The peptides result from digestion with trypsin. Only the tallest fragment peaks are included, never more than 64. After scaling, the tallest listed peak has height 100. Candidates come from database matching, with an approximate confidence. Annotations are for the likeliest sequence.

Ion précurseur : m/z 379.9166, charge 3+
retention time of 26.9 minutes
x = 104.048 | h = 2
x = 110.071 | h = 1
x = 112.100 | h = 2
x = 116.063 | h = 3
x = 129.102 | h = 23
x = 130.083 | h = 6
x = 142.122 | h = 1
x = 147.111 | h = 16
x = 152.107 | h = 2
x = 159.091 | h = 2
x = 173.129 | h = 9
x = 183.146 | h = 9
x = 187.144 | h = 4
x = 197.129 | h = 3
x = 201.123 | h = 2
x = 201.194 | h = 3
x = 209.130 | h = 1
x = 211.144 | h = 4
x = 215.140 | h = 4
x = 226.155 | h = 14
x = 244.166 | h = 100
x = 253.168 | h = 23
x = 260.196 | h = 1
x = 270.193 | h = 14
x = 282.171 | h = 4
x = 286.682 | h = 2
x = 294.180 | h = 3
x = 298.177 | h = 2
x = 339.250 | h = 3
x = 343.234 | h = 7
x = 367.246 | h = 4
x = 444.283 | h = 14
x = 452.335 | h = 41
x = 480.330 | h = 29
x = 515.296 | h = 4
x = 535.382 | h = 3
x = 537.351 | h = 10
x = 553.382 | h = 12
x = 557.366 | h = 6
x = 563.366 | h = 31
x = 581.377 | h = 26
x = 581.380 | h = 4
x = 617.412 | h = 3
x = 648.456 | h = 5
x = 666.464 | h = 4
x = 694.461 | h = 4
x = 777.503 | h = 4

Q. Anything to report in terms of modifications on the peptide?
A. Nope.

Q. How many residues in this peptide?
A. 10 residues in total.

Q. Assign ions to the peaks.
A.
147.11	y1
244.17	y2
343.23	y3
444.28	y4
557.37	y5
270.19	b2
367.25	b3
480.33	b4
581.38	b5
694.46	b6
129.10	y1-H2O
226.16	y2-H2O
253.17	b2-NH3
563.37	b5-H2O
777.50	b7-H2O
339.25	a3
452.34	a4
553.38	a5
666.46	a6
173.13	TV-CO internal
187.14	LT-CO internal
197.13	VP internal
201.12	TV internal
211.14	PL internal
215.14	LT internal
298.18	TVP internal

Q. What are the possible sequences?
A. LRPLTLTVPK
How sure: 0.90
Close rivals: none in contention

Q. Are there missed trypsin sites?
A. The peptide contains none.

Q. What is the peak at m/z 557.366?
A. You are looking at y5 at m/z 557.366, which corresponds to the last 5 residues (LTVPK), charge 1+.